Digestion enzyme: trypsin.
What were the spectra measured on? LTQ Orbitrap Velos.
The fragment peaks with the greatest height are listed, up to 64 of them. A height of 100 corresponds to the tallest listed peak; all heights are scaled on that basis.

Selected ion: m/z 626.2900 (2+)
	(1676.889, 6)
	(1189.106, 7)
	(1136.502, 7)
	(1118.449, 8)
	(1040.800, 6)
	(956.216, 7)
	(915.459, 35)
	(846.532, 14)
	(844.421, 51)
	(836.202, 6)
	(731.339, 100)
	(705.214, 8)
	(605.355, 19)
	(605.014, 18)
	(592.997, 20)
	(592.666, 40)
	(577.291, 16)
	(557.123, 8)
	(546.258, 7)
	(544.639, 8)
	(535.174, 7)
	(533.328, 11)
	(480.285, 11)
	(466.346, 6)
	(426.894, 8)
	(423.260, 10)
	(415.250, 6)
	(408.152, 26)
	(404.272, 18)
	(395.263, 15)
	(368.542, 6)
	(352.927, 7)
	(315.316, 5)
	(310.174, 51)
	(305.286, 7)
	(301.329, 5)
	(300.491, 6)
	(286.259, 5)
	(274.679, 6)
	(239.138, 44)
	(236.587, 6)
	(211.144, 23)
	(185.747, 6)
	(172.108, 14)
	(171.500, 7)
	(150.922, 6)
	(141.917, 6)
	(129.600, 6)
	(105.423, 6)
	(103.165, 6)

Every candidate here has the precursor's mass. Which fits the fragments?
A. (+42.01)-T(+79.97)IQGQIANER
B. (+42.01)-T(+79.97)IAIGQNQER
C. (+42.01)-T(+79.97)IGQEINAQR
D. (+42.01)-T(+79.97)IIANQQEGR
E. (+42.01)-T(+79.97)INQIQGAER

(+42.01)-T(+79.97)IAIGQNQER, listed as B. The b and y ion matches total 1 for A, 5 for B, 1 for C, 2 for D and 1 for E.

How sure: secure
Annotation: 239.138 -> b2-98; 310.174 -> b3-98; 408.152 -> b3; 423.260 -> b4-98; 546.258 -> y4; 731.339 -> y6; 844.421 -> y7; 915.459 -> y8